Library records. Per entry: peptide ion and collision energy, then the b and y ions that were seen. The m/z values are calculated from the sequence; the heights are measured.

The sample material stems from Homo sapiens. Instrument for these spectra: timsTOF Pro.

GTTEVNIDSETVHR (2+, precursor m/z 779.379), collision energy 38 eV
312.178 999 y2
389.167 708 b4
488.235 699 b5
512.294 690 y4
602.278 790 b6
641.337 754 y5
715.362 799 b7
728.369 808 y6
843.396 936 y7
956.480 418 y8
1070.522 599 y9
1169.591 200 y10

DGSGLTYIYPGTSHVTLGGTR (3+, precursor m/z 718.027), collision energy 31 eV
317.109 723 b4
430.193 596 b5
531.241 384 b6
591.815 999 y12++
673.347 647 y13++
694.304 371 b7
729.889 692 y14++
807.388 359 b8
811.420 711 y15++
840.469 621 y8
861.944 935 y16++
1182.623 474 y12
1345.686 903 y13

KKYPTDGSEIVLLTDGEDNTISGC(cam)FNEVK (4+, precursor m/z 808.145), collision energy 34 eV
427.197 310 y7++
489.267 245 y4
503.746 534 b9++
560.288 431 b10++
577.779 555 y10++
609.822 358 b11++
636.335 496 y5
666.364 313 b12++
722.906 141 b13++
733.388 183 b6
796.366 324 y6
830.943 227 b15++
853.387 555 y7
877.441 317 b8
940.419 999 y8
981.489 362 b18++
1006.467 200 y18++
1006.484 169 b9
1038.510 365 b19++
1053.503 272 y9
1089.034 193 b20++
1119.568 238 b10
1145.576 324 b21++
1154.551 86 y10
1218.636 220 b11
1268.594 396 y11
1306.605 217 y24++

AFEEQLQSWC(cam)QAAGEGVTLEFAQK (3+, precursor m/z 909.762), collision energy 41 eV
346.208 601 y3
477.198 831 b4
605.257 734 b5
622.320 920 y5
718.341 699 b6
724.873 822 y14++
735.404 619 y6
836.451 831 y7
846.399 778 b7
933.431 999 b8
935.520 398 y8
992.541 619 y9
1121.584 769 y10
1178.605 539 y11
1249.642 495 y12